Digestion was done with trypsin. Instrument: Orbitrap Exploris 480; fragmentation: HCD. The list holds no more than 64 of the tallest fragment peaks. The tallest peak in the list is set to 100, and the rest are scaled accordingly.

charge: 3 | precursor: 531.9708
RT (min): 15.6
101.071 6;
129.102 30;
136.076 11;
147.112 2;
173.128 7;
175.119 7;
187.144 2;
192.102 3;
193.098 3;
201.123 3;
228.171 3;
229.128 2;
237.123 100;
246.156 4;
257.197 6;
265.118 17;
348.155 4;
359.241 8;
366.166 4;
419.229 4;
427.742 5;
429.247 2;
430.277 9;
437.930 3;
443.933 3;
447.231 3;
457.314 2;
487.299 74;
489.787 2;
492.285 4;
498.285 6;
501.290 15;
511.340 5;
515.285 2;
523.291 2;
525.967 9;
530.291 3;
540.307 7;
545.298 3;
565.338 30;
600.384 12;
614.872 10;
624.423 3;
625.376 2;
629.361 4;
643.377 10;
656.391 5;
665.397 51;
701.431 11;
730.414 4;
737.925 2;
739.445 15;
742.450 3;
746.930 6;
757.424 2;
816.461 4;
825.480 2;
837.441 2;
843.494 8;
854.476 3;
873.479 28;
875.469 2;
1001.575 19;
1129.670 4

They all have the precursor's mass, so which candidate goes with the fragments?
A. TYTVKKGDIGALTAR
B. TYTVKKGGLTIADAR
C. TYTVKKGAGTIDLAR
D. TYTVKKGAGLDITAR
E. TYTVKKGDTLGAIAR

E
In terms of matched b and y ions, the counts are 14 for A, 14 for B, 14 for C, 13 for D and 18 for E.

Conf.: secure, 99%
Matched peaks: 237.123 is a2, 487.299 is y5, 665.397 is y13++, 565.338 is y11++, 873.479 is y9, 1001.575 is y10, 265.118 is b2, 501.290 is y10++, 600.384 is y6, 136.076 is imm Y, 701.431 is y7, 614.872 is y12++, 525.967 is parent-H2O+++, 430.277 is y4, 359.241 is y3, 173.128 is int(TV-CO), 175.119 is y1, 746.930 is y14++, 498.285 is y14+++, 257.197 is int(KK), 656.391 is y13-H2O++, 1129.670 is y11, 246.156 is y2, 348.155 is b3-H2O, 816.461 is y8, 366.166 is b3, 492.285 is y10-H2O++, 443.933 is y13+++, 201.123 is int(TV), 545.298 is b10-H2O++, 228.171 is int(VK), 875.469 is b8-H2O, 457.314 is int(TVKK), 429.247 is int(KKGD), 229.128 is y2-NH3, 737.925 is y14-H2O++